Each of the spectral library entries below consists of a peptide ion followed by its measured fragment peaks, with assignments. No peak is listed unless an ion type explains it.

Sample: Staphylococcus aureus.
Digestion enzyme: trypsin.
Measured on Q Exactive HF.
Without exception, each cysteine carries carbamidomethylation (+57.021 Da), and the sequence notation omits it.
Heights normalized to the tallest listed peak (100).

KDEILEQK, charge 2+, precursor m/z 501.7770
84.045 12 Imm-E-H2O
84.081 100 Imm-K-NH3
86.097 30 Imm-L/I
101.071 9 Imm-Q
101.108 4 a1
102.055 6 Imm-E
129.103 65 y1-H2O
130.087 21 y1-NH3
147.113 49 y1
226.119 4 b2-H2O
227.103 4 b2-NH3
244.129 6 b2
257.162 11 y2-H2O
258.145 20 y2-NH3
275.171 8 y2
355.161 3 b3-H2O
356.145 5 b3-NH3
358.161 12 DEI internal
373.172 4 b3
386.203 8 y3-H2O
404.215 3 y3
458.261 4 a4
486.256 4 b4
517.298 7 y4
874.454 5 y7
Probability: 99%

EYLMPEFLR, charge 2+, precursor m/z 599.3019
84.045 5 Imm-E-H2O
86.097 100 Imm-L/I
102.056 3 a1
104.053 25 Imm-M
120.081 25 Imm-F
136.076 17 Imm-Y
175.119 14 y1
227.103 6 PE internal
265.118 18 a2
275.103 3 b2-H2O
293.113 9 b2
374.173 4 PEF internal
435.271 4 y3
661.367 25 y5
792.410 5 y6
905.492 5 y7
Probability: 99%

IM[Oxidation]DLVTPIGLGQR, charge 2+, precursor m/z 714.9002
101.071 14 Imm-Q
104.053 9 Imm-M
158.093 12 y1-NH3
175.119 65 y1
197.129 42 b2-CH4SO
261.127 22 b2
268.166 20 PIG internal
312.155 22 b3-CH4SO
360.200 9 y3
376.154 100 b3
461.243 16 a4
475.223 8 M[Oxidation]DLV internal
489.239 11 b4
530.304 16 y5
723.420 9 y7-NH3
740.442 73 y7
841.489 71 y8
940.558 55 y9
1053.642 13 y10
1168.672 37 y11
Probability: 99%